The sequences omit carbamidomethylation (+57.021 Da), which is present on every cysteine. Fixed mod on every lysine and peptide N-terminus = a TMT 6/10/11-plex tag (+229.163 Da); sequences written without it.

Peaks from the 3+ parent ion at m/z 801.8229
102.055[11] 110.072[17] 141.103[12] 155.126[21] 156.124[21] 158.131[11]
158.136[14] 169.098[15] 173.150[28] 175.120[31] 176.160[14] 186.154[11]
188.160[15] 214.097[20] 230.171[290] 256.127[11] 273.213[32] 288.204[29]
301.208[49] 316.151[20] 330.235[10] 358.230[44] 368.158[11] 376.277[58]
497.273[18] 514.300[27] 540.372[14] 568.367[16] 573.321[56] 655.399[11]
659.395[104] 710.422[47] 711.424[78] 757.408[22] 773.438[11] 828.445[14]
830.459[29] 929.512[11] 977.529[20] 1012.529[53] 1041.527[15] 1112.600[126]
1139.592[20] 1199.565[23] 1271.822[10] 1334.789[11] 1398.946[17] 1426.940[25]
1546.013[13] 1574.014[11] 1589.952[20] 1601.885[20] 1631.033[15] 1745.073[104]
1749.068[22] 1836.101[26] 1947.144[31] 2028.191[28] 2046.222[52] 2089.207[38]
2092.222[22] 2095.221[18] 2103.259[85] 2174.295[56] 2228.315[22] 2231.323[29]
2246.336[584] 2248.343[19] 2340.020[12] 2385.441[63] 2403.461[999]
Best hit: AGPLSGKKFGNPGEK - 99%
Mods: only the fixed ones
Monoisotopic mass: 2402.4457 Da
Backbone bonds with an ion: 10 of 14
Source protein: Probable ATP-dependent RNA helicase DDX5 (DDX5, P17844)
Residues: 26-40
Taxon: Homo sapiens
Explained peaks: Imm-E (102.055), tag ion (230.171), a1 (273.213), b1 (301.208), a2 (330.235), b2 (358.230), y1 (376.277), a4 (540.372), b4 (568.367), b5 (655.399), y4 (659.395), y5 (773.438), y6 (830.459), y7 (977.529), y8 (1334.789), a8 (1398.946), b8 (1426.940), a9 (1546.013), b9 (1574.014), b10 (1631.033), b11 (1745.073), y10 (1749.068), y11 (1836.101), b14 (2028.191), y13 (2046.222), y14 (2103.259), p (2403.461)

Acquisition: Species: Homo sapiens. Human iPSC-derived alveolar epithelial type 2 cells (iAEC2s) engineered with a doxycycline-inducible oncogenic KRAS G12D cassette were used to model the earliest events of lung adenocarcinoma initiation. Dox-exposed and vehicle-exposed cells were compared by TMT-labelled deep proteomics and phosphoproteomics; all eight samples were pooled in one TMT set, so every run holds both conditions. Recorded for this sample: strain: iPSC line with NKX2-1 GFP and SFTPC tdTomato reporters; material: iPSC-derived alveolar epithelial type 2 cells; genotype: doxycycline-inducible KRAS G12D in AAVS1; extract: whole proteome; tmt mix: doxycycline vs vehicle. Digestion of the proteins employed trypsin. The experiment used Q Exactive HF-X as its mass spectrometer. The software merged each recognised isotope cluster into one peak at charge 1.